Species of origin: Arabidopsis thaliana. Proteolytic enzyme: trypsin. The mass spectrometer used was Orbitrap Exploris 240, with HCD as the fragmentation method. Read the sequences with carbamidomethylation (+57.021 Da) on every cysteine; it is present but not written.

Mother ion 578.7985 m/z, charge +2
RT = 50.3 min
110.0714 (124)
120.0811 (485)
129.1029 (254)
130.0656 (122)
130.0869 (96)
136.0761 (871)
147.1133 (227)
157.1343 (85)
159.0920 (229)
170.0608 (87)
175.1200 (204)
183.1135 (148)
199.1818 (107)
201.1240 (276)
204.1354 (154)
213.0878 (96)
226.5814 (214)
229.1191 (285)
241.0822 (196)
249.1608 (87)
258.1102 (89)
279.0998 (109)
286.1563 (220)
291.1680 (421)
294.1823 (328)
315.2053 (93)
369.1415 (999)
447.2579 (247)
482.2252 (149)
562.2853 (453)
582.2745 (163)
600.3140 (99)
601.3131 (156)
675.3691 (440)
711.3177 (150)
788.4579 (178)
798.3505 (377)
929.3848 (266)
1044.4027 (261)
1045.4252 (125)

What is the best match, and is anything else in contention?
[Gln->pyro-Glu]-QEQLLDGVSGK
Est. probability: 99%

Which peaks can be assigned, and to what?
129.1029 y1-18; 130.0869 y1-17; 147.1133 y1; 204.1354 y2; 213.0878 a2; 241.0822 b2; 291.1680 y3; 369.1415 b3; 447.2579 y5; 482.2252 b4; 562.2853 y6; 675.3691 y7; 788.4579 y8
Probably mixed in: LDMSEFMER, 2+, precursor 579.25. Ions: 175.1200 y1; 229.1191 b2; 582.2745 y4; 711.3177 y5; 798.3505 y6; 929.3848 y7